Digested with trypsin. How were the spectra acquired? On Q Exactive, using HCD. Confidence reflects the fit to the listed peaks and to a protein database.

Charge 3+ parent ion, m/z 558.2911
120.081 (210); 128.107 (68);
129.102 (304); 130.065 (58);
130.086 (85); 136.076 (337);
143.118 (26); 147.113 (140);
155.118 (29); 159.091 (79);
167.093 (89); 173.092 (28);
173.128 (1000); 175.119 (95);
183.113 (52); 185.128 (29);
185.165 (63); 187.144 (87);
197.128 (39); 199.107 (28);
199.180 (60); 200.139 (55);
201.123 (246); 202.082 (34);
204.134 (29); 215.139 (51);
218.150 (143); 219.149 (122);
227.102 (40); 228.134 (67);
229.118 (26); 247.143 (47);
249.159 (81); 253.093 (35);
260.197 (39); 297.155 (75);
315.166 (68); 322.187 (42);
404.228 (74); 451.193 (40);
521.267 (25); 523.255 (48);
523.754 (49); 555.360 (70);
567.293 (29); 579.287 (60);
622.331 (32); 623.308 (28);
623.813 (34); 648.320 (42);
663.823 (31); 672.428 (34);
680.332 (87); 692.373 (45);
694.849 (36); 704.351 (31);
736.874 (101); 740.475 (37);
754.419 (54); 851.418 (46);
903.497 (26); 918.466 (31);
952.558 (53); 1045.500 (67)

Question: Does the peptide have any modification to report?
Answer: Yes, carbamidomethylation on H7.

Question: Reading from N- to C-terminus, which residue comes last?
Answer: K, lysine.

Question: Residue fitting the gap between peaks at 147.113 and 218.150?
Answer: They sit 71.037 apart, and that matches alanine (A) (residue mass 71.037).

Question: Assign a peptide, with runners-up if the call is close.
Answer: TVINSIH(cam)FHYWAK
Reliability: very likely

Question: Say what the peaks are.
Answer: 120.081 immonium F; 129.102 y1-H2O; 130.086 y1-NH3; 136.076 immonium Y; 147.113 y1; 159.091 immonium W; 173.128 a2; 183.113 b2-H2O; 200.139 y2-H2O; 201.123 b2; 202.082 int NS; 218.150 y2; 228.134 int IN; 297.155 int INS-H2O; 315.166 int INS; 404.228 y3; 523.255 y7 2+; 523.754 y7 2+ iso1; 567.293 y4; 623.308 y9 2+; 623.813 y9 2+ iso1; 680.332 y10 2+; 704.351 y5; 736.874 y11 2+; 851.418 y6; 1045.500 y7